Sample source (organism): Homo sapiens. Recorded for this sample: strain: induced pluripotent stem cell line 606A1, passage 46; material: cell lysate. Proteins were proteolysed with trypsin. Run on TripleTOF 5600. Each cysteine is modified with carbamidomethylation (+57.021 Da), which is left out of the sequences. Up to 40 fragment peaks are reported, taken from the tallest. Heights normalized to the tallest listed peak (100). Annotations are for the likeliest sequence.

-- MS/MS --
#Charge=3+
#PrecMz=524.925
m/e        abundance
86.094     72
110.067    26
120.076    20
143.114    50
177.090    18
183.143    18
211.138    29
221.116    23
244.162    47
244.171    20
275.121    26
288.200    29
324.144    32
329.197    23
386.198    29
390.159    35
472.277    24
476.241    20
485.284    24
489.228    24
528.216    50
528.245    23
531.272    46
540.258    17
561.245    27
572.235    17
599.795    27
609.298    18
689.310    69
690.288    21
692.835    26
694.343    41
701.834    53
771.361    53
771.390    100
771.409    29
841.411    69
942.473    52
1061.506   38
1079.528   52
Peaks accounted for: y2 +PK at 244.162 | y5 +SDD at 561.245 | y7 +PI at 771.390 | y7^2 at 386.198 | b6 at 689.310 | imm(L/I) at 86.094
Peptide matches:
#1 VEAPEYIPISDDPK (high, 90%)
Modified residues: none | Monoisotopic mass: 1571.7719 Da | Intensity explained: 24% | Backbone bonds with an ion: 4 of 13 | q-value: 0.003 | Taxon: Homo sapiens